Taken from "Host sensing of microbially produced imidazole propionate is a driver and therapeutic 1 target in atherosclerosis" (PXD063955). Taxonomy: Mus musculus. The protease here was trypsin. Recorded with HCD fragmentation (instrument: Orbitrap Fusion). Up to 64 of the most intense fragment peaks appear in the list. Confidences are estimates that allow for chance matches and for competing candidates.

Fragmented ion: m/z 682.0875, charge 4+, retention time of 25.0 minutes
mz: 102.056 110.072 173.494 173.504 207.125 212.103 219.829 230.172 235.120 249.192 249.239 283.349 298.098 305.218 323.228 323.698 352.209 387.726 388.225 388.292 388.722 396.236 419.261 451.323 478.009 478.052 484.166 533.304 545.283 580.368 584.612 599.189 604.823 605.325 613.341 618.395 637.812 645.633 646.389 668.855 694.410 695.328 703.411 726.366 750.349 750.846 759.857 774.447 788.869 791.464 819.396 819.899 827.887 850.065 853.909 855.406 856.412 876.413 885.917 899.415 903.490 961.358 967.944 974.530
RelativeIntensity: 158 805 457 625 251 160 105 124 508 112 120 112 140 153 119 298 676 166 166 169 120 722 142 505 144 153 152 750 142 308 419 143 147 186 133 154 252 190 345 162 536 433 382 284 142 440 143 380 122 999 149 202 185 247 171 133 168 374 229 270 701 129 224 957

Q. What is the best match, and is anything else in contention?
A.
  [+304.2071]-NNLGAEAPHQN[+0.9840]GEC[+57.0215]HPNEK[+304.2071]: 0.99

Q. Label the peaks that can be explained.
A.
* 451.323 = y1
* 580.368 = y2
* 694.410 = y3
* 791.464 = y4
* 396.236 = y4++
* 637.812 = y8++
* 695.328 = y9++
* 827.887 = y11++
* 876.413 = y12++
* 584.612 = y12+++
* 419.261 = b1
* 533.304 = b2
* 646.389 = b3
* 703.411 = b4
* 774.447 = b5
* 903.490 = b6
* 974.530 = b7
* 604.823 = b9++
* 668.855 = b10++
* 726.366 = b11++
* 819.396 = b13++
* 899.415 = b14++
* 967.944 = b15++
* 645.633 = b15+++
* 387.726 = y4-NH3++
* 750.349 = y10-H2O++
* 750.846 = y10-NH3++
* 618.395 = a3
* 207.125 = int(PH-CO)
* 212.103 = int(PN)
* 235.120 = int(PH)
* 298.098 = int(C[+57.0215]H)
* 484.166 = int(GEC[+57.0215]H)
* 102.056 = imm(E)
* 110.072 = imm(H)
* 305.218 = whole tag
* 388.225 = y4-NH3++ 13C
* 605.325 = b9++ 13C
* 819.899 = b13++ 13C

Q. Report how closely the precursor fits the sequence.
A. Calc. m/z 682.0866, error +1.4 ppm.